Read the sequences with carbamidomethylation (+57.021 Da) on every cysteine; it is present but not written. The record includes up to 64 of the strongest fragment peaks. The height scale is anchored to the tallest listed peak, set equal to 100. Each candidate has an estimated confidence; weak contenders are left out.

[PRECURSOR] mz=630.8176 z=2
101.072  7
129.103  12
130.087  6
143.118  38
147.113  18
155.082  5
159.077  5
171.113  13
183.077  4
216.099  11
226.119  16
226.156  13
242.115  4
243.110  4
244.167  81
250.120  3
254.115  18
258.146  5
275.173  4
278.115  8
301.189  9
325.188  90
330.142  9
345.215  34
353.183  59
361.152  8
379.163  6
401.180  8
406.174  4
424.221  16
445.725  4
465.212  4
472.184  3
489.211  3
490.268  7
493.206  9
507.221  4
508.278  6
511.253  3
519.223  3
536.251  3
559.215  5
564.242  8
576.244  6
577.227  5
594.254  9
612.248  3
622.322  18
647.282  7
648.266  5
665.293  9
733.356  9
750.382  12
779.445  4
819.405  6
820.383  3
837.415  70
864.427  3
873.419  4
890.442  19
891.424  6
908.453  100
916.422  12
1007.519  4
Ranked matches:
* (-17.03)-QAAVASQNYTPK, 99%
Modifications: cyclisation to pyroglutamate on the N-terminus
Calculated mass: 1259.6146 Da
Backbone bonds with an ion: 10 of 11
Residues whose order the peaks leave open: Q1-A2
Matched peaks: 101.072 = immonium Q; 129.103 = y1-H2O; 130.087 = y1-NH3; 143.118 = AV-CO internal; 147.113 = y1; 155.082 = a2; 159.077 = AS internal; 171.113 = AV internal; 183.077 = b2; 216.099 = SQ internal; 226.119 = a3; 226.156 = y2-H2O; 243.110 = QN internal; 244.167 = y2; 250.120 = NY-CO internal; 254.115 = b3; 258.146 = VAS internal; 278.115 = NY internal; 325.188 = a4; 330.142 = SQN internal; 345.215 = y3; 353.183 = b4; 361.152 = NYT-H2O internal; 379.163 = NYT internal; 401.180 = ASQN internal; 406.174 = QNY internal; 424.221 = b5; 445.725 = y8-H2O^2; 490.268 = y4-H2O; 493.206 = SQNY internal; 507.221 = QNYT internal; 508.278 = y4; 511.253 = b6; 622.322 = y5; 733.356 = y6-NH3; 750.382 = y6; 819.405 = y7-H2O; 820.383 = y7-NH3; 837.415 = y7; 890.442 = y8-H2O; 891.424 = y8-NH3; 908.453 = y8; 916.422 = b9; 1007.519 = y9

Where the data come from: The analysed material came from Homo sapiens. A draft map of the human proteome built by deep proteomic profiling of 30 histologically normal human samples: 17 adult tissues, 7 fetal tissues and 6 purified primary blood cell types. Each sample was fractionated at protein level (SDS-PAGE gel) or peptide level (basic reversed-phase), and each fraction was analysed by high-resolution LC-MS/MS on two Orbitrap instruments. Conditions of this sample: clinical group: histologically normal; time: adult; material: heart; extract: basic reversed-phase peptide fractionation; method: basic reversed-phase fractionation, LTQ Orbitrap Velos; fraction: 13. MS2 fragmentation method: HCD.